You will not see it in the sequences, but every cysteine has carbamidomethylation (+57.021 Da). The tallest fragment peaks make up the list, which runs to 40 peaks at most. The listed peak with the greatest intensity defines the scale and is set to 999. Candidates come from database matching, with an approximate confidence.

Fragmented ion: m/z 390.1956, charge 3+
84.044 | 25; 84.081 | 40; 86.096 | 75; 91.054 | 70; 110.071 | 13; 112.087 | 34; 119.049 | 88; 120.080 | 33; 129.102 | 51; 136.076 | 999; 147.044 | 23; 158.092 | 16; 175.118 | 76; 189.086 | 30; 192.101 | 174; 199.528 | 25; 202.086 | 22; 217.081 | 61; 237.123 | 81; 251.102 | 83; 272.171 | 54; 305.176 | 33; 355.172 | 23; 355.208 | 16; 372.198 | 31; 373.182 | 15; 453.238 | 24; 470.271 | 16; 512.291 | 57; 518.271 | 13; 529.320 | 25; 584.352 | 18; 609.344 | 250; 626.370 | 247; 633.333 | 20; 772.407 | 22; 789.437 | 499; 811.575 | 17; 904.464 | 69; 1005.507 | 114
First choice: YTDYPTRPR (high)
Chemical formula: C52H77N15O16 | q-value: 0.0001 | Measured neutral mass: 1167.565 Da
Peak identities: immonium R-NH3 at 112.087, immonium Y at 136.076, y1-NH3 at 158.092, y1 at 175.118, int. TD-CO at 189.086, int. TD at 217.081, a2 at 237.123, y2 at 272.171, y5-NH3++ at 305.176, int. PTR at 355.208, y4-NH3 at 512.291, int. YPTR at 518.271, y4 at 529.320, y5-NH3 at 609.344, y5 at 626.370, y6-NH3 at 772.407, y6 at 789.437, y7 at 904.464, y8 at 1005.507

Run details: The sample was taken from Schistosoma mansoni. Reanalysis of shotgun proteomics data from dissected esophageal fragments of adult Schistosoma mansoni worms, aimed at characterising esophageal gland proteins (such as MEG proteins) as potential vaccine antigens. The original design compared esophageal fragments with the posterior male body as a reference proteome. Experimental condition: material: esophageal fragment of adult worm; time: adult, 45 days after mouse infection. Cleaved with trypsin. Instrument of acquisition: Q Exactive HF.